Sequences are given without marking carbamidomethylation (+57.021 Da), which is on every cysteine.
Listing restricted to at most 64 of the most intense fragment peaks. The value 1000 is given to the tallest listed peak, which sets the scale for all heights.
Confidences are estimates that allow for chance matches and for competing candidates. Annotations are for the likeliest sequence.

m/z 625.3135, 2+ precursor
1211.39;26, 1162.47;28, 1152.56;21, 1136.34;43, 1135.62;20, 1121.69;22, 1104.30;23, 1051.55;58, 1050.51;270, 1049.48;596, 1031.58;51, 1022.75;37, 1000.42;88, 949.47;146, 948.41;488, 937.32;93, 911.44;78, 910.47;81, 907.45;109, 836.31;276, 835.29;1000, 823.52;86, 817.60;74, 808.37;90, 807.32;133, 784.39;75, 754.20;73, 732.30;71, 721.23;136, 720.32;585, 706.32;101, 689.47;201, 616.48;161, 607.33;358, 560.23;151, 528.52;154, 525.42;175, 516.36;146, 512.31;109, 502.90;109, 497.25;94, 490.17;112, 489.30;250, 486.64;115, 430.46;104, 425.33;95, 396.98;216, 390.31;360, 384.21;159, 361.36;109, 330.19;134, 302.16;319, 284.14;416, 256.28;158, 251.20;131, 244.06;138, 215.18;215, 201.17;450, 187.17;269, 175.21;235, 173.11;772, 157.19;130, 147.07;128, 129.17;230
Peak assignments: 175.21 y1 +R, 390.31 y4 +GSA, 489.30 y5 +V, 560.23 y6 +A, 720.32 y7 +C, 835.29 y8 +D, 948.41 y9 +L, 1049.48 y10 +T, 525.42 y10²⁺, 1162.47 y11 +L, 201.17 b2 +SL, 302.16 b3 +T, 157.19 y1-H2O, 1031.58 y10-H2O, 516.36 y10-H2O²⁺, 284.14 b3-H2O, 512.31 b5-H2O, 173.11 a2, 616.48 precursor-H2O²⁺, 490.17 y5 M+1, 721.23 y7 M+1, 836.31 y8 M+1, 949.47 y9 M+1, 1050.51 y10 M+1
Peptide call: SLTLDCAVGSAR (confidence 0.99)
Mods: only the fixed ones
Molecular formula: C50H88N16O19S
Theoretical neutral mass: 1248.6132 Da
Mass error: -0.6 ppm
Matched intensity: 62%
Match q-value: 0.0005
Source protein: Integrin alpha-7 isoform X1 (itga7, A0AC58GRA4)
Protein positions: 924-935
Species: Danio rerio

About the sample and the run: Taxonomy: Danio rerio. Sample details: material: extracellular vesicles. The digesting enzyme was trypsin. Fragmentation was carried out by HCD, with LTQ Orbitrap as the instrument. MS2 resolution: low (0.5 m/z tolerance).